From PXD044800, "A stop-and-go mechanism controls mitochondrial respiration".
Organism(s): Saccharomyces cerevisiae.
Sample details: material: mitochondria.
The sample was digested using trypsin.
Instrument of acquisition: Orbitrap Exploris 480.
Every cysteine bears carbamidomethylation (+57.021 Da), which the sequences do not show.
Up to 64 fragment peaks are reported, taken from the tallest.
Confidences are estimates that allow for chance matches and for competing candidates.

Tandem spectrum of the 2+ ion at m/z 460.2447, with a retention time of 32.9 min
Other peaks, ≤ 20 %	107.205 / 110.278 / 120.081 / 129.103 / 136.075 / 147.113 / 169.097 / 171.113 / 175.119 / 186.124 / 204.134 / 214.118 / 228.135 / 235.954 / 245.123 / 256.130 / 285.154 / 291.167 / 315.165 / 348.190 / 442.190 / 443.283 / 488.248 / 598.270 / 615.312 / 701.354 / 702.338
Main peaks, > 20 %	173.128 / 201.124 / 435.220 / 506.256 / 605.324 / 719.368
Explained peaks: 147.113 is y1 +K, 204.134 is y2 +G, 291.167 is y3 +S, 348.190 is y4 +G, 435.220 is y5 +S, 506.256 is y6 +A, 605.324 is y7 +V, 719.368 is y8 +N, 201.124 is b2 +SL, 315.165 is b3 +N, 129.103 is y1-18, 186.124 is y2-18, 488.248 is y6-18, 701.354 is y8-18, 702.338 is y8-17, 173.128 is a2, 171.113 is int(VA), 214.118 is int(NV), 228.135 is int(LN), 285.154 is int(NVA)
Match: SLNVASGSGK, probability 0.99
Chemical formula: C37H66N12O15
Calculated monoisotopic mass: 918.4771 Da
Precursor mass error: -2.4 ppm
Share of listed intensity explained: 91%
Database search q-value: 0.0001
Precursor neutral mass: 918.475 Da
Stretches of unproven order: S1-L2